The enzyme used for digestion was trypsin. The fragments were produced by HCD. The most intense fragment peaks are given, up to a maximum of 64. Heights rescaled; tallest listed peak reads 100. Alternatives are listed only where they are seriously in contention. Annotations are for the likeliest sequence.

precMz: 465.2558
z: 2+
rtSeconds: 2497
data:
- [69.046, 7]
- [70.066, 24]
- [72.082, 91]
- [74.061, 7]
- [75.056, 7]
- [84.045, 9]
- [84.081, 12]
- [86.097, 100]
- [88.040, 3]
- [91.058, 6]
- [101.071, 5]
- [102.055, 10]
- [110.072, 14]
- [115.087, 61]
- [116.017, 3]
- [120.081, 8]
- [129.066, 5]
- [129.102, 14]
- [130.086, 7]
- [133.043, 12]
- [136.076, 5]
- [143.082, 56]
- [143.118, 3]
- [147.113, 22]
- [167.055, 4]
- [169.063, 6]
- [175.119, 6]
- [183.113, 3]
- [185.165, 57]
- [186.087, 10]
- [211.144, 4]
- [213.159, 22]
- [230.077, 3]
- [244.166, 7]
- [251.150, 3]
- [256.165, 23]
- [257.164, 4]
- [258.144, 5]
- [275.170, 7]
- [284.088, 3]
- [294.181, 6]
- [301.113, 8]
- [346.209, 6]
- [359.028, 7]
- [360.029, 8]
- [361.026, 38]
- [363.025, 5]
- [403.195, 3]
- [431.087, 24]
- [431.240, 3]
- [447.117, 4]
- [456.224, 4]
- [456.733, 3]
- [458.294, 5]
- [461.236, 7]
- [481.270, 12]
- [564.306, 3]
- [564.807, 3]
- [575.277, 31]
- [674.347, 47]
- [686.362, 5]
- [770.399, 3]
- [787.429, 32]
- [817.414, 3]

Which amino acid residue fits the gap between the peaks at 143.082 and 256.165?
The observed gap, 113.083, agrees with the residue mass of leucine or isoleucine (L/I), 113.084.

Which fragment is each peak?
147.113 [y1]; 275.170 [y2]; 346.209 [y3]; 461.236 [y4]; 575.277 [y5]; 674.347 [y6]; 787.429 [y7]; 143.082 [b1]; 256.165 [b2]; 129.102 [y1-H2O]; 130.086 [y1-NH3]; 258.144 [y2-NH3]; 770.399 [y7-NH3]; 115.087 [a1]; 185.165 [int(LV-CO)]; 213.159 [int(LV)]; 230.077 [int(ND)]; 301.113 [int(NDA)]; 72.082 [V immonium]; 84.045 [Q-NH3 immonium]; 84.081 [K-NH3 immonium]; 86.097 [L/I immonium]; 88.040 [D immonium]; 101.071 [Q immonium]

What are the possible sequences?
1. (+43.01)-VLVNDAQK (99%)

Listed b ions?
b1 and b2.

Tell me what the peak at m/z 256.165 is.
You are looking at b2 at m/z 256.165, which corresponds to the first 2 residues (VL), charge 1+.

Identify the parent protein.
Transcription intermediary factor 1-beta (TRIM28, Q13263), residues 312 to 319.

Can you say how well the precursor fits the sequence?
m/z (calc) = 465.2562; error = -0.8 ppm.